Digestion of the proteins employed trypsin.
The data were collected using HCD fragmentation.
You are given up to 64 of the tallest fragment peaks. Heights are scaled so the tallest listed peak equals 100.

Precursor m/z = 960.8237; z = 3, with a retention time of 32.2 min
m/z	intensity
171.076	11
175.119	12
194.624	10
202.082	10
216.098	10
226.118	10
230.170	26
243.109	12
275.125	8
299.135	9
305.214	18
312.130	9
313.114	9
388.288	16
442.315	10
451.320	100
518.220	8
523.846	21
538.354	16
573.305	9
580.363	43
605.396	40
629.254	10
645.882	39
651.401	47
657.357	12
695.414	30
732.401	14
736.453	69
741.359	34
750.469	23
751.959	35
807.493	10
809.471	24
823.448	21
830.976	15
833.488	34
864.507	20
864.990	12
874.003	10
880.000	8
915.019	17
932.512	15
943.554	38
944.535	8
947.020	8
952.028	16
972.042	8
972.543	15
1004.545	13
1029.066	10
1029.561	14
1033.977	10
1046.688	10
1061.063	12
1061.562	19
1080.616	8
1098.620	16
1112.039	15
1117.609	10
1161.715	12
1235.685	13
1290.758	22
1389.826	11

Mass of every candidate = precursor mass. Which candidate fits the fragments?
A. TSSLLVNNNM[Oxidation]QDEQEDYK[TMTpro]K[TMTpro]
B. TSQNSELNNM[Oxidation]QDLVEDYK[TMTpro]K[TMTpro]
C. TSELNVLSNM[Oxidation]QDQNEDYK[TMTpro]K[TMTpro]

B
In terms of matched b and y ions, the counts are 7 for A, 15 for B and 7 for C.

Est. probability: 0.99
What each peak is:
- y1, 451.32
- y5(2+), 645.88
- y7(2+), 751.96
- y6(2+), 695.41
- y8(2+), 809.47
- y5, 1290.76
- y3(2+), 523.85
- y12(2+) M+1, 1061.56
- intact tag, 305.21
- y10-CH4SO(2+), 915.02
- y12-CH4SO(2+) M+1, 1029.56
- y12(2+), 1061.06
- y9-NH3(2+), 864.99
- y4, 1161.72
- y6, 1389.83
- b2-H2O, 171.08
- y13(2+), 1117.61
- y12-CH4SO(2+), 1029.07
- y3, 1046.69
- b6-H2O, 629.25
- y2(2+), 442.32
- b3-H2O, 299.14
- b5, 518.22
- y10(2+), 947.02